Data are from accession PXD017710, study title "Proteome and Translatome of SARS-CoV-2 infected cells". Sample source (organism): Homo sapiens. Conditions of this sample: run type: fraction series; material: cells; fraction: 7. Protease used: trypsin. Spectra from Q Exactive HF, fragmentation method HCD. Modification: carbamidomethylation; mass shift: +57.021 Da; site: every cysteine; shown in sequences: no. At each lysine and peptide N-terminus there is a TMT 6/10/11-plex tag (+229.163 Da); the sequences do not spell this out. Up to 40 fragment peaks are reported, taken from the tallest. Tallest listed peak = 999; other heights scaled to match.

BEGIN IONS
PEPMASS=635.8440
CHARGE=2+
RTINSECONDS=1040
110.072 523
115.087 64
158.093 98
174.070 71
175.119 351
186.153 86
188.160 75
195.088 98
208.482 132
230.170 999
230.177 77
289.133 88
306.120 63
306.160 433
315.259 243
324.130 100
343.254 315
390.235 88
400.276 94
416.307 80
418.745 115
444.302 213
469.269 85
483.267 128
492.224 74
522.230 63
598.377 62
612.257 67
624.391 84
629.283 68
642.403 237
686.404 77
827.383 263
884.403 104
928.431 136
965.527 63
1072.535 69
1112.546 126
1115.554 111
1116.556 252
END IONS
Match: LTPTHGEMR (99%)
PTMs: only the fixed ones
Elemental formula: C51[13C]4H92N15[15N]O16S
Calculated mass: 1269.6702 Da
Precursor error: +2.5 ppm
Matched intensity: 77%
From protein: ATP-binding cassette sub-family F member 1 (ABCF1, Q8NE71)
Species: Homo sapiens
Stretches of unproven order: P3-T4
Ion assignments: 110.072 is immonium H, 158.093 is y1-NH3, 175.119 is y1, 195.088 is internal-HG, 230.170 is intact tag, 289.133 is y2-NH3, 306.120 is internal-HGE-H2O, 306.160 is y2, 315.259 is a1, 324.130 is internal-HGE, 343.254 is b1, 390.235 is b5²⁺, 416.307 is a2, 418.745 is b6²⁺, 444.302 is b2, 483.267 is b7²⁺, 492.224 is y4, 522.230 is internal-PTHGE, 612.257 is y5-NH3, 624.391 is b4-H2O, 629.283 is y5, 642.403 is b4, 827.383 is y7, 928.431 is y8, 965.527 is b7